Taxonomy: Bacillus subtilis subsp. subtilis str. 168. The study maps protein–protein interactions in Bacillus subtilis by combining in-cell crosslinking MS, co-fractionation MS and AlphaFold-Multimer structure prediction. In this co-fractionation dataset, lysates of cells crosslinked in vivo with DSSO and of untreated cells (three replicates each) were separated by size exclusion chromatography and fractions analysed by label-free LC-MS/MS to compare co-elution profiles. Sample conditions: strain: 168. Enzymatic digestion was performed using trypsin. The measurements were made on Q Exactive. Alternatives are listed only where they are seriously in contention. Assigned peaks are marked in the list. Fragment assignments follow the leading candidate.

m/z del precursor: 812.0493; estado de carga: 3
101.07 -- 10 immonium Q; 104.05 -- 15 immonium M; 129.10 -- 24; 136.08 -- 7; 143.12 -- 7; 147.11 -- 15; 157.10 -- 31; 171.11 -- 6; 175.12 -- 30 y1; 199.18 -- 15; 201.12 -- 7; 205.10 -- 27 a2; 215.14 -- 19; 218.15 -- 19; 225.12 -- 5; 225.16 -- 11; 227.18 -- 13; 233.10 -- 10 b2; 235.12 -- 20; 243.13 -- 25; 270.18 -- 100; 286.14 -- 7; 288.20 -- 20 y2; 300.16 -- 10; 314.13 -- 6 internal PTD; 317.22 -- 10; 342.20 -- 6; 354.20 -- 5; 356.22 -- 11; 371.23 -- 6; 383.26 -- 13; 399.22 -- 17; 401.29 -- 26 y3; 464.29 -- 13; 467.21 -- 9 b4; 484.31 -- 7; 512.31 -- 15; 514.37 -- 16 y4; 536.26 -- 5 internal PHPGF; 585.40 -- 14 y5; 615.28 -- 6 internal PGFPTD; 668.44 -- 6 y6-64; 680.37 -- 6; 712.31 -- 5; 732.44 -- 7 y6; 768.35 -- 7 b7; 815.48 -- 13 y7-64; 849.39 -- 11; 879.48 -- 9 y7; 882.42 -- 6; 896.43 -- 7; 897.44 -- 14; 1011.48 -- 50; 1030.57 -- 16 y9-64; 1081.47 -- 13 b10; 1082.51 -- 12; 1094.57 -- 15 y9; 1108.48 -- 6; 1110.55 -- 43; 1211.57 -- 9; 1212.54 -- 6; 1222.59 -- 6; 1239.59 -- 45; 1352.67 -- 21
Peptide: TMPHPGFPTDMQSQM(ox)M(ox)ALLLR
Reliability: almost certain, 99%
Molecular formula: C104H168N28O31S4
Mass error: -2.2 ppm
Explained intensity: 29%
Cleavages seen: 12 of 20
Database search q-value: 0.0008
Protein: UDP-N-acetylglucosamine 1-carboxyvinyltransferase 1 (murAA, P70965)
Species: Bacillus subtilis